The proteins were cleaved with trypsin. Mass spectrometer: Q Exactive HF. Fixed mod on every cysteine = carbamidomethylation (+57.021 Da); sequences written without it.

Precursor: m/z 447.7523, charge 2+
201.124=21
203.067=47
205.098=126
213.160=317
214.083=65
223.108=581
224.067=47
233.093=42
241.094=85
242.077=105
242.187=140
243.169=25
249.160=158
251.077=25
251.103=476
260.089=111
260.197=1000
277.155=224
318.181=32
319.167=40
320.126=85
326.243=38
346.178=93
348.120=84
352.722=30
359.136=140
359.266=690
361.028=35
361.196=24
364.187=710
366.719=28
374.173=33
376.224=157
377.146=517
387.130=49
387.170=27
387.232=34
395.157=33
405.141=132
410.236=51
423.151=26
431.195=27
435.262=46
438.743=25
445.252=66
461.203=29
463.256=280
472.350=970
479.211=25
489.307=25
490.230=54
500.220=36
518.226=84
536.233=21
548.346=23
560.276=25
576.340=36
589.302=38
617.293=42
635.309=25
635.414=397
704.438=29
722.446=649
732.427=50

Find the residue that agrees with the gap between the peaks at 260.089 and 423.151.
Observed difference: 163.062. Matching residue: tyrosine (Y). Residue mass: 163.063.

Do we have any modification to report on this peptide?
No.

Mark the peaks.
260.197: y2 +LK | 359.266: y3 +V | 472.350: y4 +I | 635.414: y5 +Y | 722.446: y6 +S | 260.089: b3 +GDS | 423.151: b4 +Y | 536.233: b5 +I | 635.309: b6 +V | 242.187: y2-H2O | 243.169: y2-NH3 | 704.438: y6-H2O | 352.722: y6-H2O²⁺ | 410.236: y7-H2O²⁺ | 242.077: b3-H2O | 405.141: b4-H2O | 518.226: b5-H2O | 617.293: b6-H2O | 395.157: a4 | 438.743: p-H2O²⁺ | 203.067: internal DS | 213.160: internal IV | 223.108: internal SY-CO | 233.093: internal SY-H2O | 249.160: internal YI-CO | 251.103: internal SY | 277.155: internal YI | 326.243: internal IVL | 346.178: internal SYI-H2O | 364.187: internal SYI | 376.224: internal YIV | 463.256: internal SYIV | 479.211: internal DSYI | 489.307: internal YIVL

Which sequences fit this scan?
GDSYIVLK (confidence 0.99)

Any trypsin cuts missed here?
Zero missed sites.